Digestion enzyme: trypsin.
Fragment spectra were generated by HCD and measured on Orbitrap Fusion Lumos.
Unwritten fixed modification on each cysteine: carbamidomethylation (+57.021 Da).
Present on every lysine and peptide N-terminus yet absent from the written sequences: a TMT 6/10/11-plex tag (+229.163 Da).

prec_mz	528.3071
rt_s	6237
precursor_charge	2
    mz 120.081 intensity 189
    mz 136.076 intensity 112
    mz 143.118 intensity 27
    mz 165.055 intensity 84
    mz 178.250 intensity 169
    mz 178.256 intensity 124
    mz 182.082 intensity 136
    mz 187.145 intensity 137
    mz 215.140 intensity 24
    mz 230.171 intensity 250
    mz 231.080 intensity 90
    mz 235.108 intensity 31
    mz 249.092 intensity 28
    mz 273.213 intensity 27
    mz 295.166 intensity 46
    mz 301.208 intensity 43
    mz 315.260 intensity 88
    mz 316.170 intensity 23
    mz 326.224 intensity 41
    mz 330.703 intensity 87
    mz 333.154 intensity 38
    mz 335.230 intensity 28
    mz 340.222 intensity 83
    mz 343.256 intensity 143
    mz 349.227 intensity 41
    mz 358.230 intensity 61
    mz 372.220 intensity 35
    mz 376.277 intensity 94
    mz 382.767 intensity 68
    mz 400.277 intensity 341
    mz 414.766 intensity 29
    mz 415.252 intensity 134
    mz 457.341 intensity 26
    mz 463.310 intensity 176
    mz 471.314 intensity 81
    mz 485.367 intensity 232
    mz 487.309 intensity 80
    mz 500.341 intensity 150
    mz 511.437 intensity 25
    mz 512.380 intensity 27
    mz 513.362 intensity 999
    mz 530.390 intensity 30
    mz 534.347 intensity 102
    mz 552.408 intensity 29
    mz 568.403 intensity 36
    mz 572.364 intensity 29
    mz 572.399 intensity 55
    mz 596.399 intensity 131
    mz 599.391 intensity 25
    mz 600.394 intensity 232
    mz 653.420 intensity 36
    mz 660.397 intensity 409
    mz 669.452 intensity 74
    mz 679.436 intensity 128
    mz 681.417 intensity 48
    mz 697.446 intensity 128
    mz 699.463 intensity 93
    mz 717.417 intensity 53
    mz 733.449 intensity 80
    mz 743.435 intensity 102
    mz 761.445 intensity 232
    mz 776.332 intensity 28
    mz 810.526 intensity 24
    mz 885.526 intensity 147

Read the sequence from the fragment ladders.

With m/z 528.3071 and charge 2+, the precursor has a neutral mass of 1054.600 Da.

b fragments, read from the N-terminus, starting with one proton (1.007):
b1 343.256: +342.249 = L/I with the terminal +229.16
b2 400.277: +57.021 = G
b3 513.362: +113.085 = L/I
b4 660.397: +147.035 = M(+15.99)
b5 761.445: +101.048 = T
Final b -> MH+ less water: 276.15 = a mass that would fit L/I + Y

Sequence with mass gaps: LGLM(ox)T<276.15>. Mass does not tell L from I, so L stands for either.

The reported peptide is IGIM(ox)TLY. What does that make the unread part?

Gap 276.15 -> LY (276.147)
Its calculated mass is 1054.594 Da, and the precursor gives 1054.600.

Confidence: confident, 99%
Annotation: 136.076 -> immonium Y | 182.082 -> y1 | 187.145 -> int TL-CO | 215.140 -> int TL | 230.171 -> whole tag | 231.080 -> int M(ox)T-H2O | 249.092 -> int M(ox)T | 295.166 -> y2 | 315.260 -> a1 | 343.256 -> b1 | 400.277 -> b2 | 485.367 -> a3 | 513.362 -> b3 | 596.399 -> b4-CH4SO | 660.397 -> b4 | 697.446 -> b5-CH4SO | 733.449 -> a5 | 743.435 -> b5-H2O | 761.445 -> b5 | 810.526 -> b6-CH4SO